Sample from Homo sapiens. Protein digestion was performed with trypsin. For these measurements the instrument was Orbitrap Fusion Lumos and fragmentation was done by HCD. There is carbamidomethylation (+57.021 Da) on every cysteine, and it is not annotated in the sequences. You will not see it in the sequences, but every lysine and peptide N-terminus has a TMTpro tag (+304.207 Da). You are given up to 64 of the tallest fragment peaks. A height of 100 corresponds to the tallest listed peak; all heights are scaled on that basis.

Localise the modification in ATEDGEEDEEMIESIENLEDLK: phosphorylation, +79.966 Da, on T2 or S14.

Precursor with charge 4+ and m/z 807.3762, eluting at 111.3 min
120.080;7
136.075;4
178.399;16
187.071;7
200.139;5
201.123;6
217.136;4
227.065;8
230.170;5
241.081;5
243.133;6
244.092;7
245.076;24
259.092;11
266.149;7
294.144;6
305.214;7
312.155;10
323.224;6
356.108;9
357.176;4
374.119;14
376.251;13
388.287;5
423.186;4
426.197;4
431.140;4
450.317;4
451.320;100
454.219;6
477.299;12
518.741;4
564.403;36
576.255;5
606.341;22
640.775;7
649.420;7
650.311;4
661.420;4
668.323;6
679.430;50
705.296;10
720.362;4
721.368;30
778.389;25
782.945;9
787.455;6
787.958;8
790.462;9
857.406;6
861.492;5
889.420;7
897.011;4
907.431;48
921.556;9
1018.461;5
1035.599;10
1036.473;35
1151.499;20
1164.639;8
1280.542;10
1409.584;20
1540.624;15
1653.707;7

The modification must be on S14, not on T2, to fit b4 at 721.368, b6 at 907.431 and b7 at 1036.473. With the modification at S14, the peptide reads ATEDGEEDEEMIES[+79.9663]IENLEDLK.

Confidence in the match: 0.99
Fragment ions: 451.32 -> y1; 679.43 -> y3; 907.43 -> b6; 564.40 -> y2; 1036.47 -> b7; 721.37 -> b4; 778.39 -> b5; 245.08 -> ED internal; 606.34 -> b3; 1409.58 -> b10; 1151.50 -> b8; 1540.62 -> b11; 374.12 -> EED internal; 376.25 -> b1; 477.30 -> b2; 259.09 -> EE internal; 1035.60 -> y6; 1280.54 -> b9; 356.11 -> EED-H2O internal; 921.56 -> y5; 790.46 -> y4-H2O; 227.07 -> ED-H2O internal; 1164.64 -> y7; 187.07 -> GE internal; 1653.71 -> b12; 244.09 -> EN internal; 305.21 -> intact tag; 889.42 -> b6-H2O; 243.13 -> IE internal; 241.08 -> EE-H2O internal; 1018.46 -> b7-H2O; 357.18 -> IEN internal; 431.14 -> EDGE internal; 661.42 -> y3-H2O